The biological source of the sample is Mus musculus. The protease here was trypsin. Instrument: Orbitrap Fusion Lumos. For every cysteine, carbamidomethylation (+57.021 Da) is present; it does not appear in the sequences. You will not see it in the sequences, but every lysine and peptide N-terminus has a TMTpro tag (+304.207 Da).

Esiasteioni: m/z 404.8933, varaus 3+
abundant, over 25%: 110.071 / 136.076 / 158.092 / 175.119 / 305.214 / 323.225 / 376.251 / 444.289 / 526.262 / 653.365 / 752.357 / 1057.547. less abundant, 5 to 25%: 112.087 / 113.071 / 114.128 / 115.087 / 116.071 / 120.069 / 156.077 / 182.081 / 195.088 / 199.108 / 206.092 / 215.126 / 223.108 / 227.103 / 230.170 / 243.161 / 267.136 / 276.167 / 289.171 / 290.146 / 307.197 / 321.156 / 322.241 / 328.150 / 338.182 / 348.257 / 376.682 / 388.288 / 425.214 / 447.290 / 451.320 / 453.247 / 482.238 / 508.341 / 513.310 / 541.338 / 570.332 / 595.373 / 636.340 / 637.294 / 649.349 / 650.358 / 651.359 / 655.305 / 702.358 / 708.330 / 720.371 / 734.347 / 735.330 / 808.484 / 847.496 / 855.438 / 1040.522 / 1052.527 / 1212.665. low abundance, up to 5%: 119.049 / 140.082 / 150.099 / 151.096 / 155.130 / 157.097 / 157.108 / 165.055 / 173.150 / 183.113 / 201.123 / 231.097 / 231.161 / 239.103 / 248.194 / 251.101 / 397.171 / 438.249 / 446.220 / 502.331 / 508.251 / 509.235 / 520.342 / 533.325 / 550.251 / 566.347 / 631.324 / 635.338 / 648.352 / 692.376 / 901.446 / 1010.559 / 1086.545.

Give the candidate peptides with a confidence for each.
RPETSYR, probability 99%

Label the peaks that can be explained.
175.12 y1, 338.18 y2, 425.21 y3, 526.26 y4, 655.31 y5, 752.36 y6, 376.68 y6 2+, 231.16 b1 2+, 438.25 b5 2+, 157.11 y1-H2O, 158.09 y1-NH3, 321.16 y2-NH3, 508.25 y4-H2O, 509.24 y4-NH3, 637.29 y5-H2O, 734.35 y6-H2O, 735.33 y6-NH3, 541.34 b2-NH3, 1212.67 precursor, 328.15 internal-PET, 112.09 imm R-NH3, 136.08 imm Y, 305.21 tag ion

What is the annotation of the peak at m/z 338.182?
At m/z 338.182: y2, corresponding to the last 2 residues (YR), charge 1+.

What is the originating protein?
Tenascin (Tnc, Q80YX1), residues 763 to 769.